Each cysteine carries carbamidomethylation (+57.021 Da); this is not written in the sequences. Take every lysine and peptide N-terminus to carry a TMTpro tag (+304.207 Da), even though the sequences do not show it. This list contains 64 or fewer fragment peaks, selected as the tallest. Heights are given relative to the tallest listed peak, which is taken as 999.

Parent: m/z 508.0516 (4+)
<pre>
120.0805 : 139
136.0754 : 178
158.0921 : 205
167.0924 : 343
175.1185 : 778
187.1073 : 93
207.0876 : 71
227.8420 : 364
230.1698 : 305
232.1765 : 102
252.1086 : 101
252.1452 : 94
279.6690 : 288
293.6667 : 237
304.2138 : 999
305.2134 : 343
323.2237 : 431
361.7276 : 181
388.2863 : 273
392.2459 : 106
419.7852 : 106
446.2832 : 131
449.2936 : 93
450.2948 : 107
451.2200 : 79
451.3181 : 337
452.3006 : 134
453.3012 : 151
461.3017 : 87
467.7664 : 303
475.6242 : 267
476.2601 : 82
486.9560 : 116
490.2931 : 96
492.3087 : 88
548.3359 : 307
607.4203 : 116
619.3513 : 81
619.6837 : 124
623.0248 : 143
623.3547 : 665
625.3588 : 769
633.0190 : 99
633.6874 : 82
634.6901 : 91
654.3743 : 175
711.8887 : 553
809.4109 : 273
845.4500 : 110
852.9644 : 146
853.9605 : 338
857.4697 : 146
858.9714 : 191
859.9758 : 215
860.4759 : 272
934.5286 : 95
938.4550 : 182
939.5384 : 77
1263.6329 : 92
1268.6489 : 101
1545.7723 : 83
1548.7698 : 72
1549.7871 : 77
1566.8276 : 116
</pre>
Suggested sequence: TKQEPDDKR [high, 99%]
Modifications: only the fixed ones
Elemental formula: C69[13C]21H152N18[15N]6O27
Monoisotopic mass: 2028.1785 Da
Error: -0.6 ppm
Organism: Homo sapiens
Peak labels: 158.0921: y1-NH3, 175.1185: y1, 304.2138: y2(2+), 305.2134: whole tag, 361.7276: y3(2+), 419.7852: b2(2+), 467.7664: y5(2+), 548.3359: b4(2+), 607.4203: y2, 654.3743: b6(2+), 711.8887: b7(2+), 934.5286: y5

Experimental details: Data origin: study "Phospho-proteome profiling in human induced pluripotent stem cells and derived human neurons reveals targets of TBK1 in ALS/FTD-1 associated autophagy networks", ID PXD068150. The origin of the sample is Homo sapiens. Experimental condition: method: TMTpro 18-plex, Orbitrap HCD MS2. Digestion was done with trypsin. Precursor fragmentation: HCD.